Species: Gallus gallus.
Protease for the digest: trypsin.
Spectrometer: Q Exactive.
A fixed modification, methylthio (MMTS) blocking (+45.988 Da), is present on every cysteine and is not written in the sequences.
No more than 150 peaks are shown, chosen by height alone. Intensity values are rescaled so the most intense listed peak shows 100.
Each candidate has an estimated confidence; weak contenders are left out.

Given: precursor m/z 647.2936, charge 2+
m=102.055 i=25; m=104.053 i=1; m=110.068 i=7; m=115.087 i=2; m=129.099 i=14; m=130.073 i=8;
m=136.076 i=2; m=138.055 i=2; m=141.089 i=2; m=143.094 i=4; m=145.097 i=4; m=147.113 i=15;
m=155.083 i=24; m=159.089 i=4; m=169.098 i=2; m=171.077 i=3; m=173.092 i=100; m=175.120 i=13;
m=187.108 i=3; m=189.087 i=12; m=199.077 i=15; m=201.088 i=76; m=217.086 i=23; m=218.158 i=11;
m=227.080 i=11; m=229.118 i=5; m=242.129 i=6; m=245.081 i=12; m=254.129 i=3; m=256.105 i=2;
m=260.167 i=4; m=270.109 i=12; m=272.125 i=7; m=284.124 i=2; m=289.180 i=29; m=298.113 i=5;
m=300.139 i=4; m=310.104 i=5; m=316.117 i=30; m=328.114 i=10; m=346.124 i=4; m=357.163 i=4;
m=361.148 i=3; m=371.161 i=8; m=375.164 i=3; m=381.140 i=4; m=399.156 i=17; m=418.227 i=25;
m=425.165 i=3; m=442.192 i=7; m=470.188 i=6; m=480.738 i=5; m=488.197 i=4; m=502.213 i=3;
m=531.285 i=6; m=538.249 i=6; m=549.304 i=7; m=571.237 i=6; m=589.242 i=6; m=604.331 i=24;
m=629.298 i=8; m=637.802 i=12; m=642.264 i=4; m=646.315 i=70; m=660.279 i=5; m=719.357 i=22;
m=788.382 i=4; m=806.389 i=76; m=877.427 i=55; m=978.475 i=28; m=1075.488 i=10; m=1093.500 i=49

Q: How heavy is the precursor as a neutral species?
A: With 1.00728 as the proton mass, (m/z − 1.00728) × 2 = 1292.573 Da.

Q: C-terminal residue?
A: It is lysine (K).

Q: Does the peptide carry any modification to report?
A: No modification to report.

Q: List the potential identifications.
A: AEDTASDSVEAAK
Estimated probability: 0.99
Competing matches: none

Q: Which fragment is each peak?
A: 102.055 immonium E, 147.113 y_1, 169.098 int(SV-H2O), 173.092 a_2, 187.108 int(SV), 201.088 b_2, 229.118 int(VE), 272.125 int(EAA), 316.117 b_3, 328.114 int(EDT-H2O), 346.124 int(EDT), 418.227 y_4, 470.188 b_5-H2O, 480.738 y_10-H2O++, 488.197 b_5, 538.249 y_11-H2O++, 604.331 y_6, 719.357 y_7, 788.382 y_8-H2O, 806.389 y_8, 877.427 y_9, 978.475 y_10, 1075.488 y_11-H2O, 1093.500 y_11